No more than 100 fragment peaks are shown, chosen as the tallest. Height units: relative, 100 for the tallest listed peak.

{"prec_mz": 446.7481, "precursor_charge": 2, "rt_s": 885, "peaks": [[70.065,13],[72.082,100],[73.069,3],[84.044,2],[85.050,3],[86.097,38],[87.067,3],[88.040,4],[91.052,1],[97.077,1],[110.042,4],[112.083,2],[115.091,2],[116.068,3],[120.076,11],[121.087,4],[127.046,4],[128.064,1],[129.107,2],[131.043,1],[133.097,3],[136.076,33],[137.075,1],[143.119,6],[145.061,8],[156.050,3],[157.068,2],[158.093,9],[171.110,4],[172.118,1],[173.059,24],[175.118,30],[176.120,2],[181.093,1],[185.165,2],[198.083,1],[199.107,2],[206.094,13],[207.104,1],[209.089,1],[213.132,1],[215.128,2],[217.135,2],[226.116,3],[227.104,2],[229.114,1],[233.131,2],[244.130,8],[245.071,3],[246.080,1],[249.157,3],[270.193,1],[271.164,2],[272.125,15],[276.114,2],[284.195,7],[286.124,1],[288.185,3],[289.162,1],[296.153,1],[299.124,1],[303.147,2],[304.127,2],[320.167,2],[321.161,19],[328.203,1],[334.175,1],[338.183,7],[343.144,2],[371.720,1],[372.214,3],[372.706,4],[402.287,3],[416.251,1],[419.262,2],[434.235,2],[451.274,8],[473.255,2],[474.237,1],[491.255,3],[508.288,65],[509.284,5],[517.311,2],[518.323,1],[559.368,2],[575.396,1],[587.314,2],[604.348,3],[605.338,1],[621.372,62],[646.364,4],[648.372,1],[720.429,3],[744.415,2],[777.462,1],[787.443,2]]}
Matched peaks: 72.082 = immonium V, 86.097 = immonium L/I, 88.040 = a1, 136.076 = immonium Y, 143.119 = int(LG-CO), 145.061 = a2, 158.093 = y1-NH3, 171.110 = int(LG), 173.059 = b2, 175.118 = y1, 176.120 = y1 isotope, 244.130 = a3, 272.125 = b3, 284.195 = int(LGL), 320.167 = y2-H2O, 334.175 = int(GLY), 338.183 = y2, 434.235 = y3-NH3, 508.288 = y4, 509.284 = y4 isotope, 604.348 = y5-NH3, 621.372 = y5, 777.462 = y7
ID: DGVLGLYR [high]
Modifications: none
Monoisotopic mass: 891.4814 Da
Error: +0.3 ppm

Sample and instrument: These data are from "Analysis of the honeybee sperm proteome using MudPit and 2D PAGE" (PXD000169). The biological source of the sample is Apis mellifera. Digest: trypsin.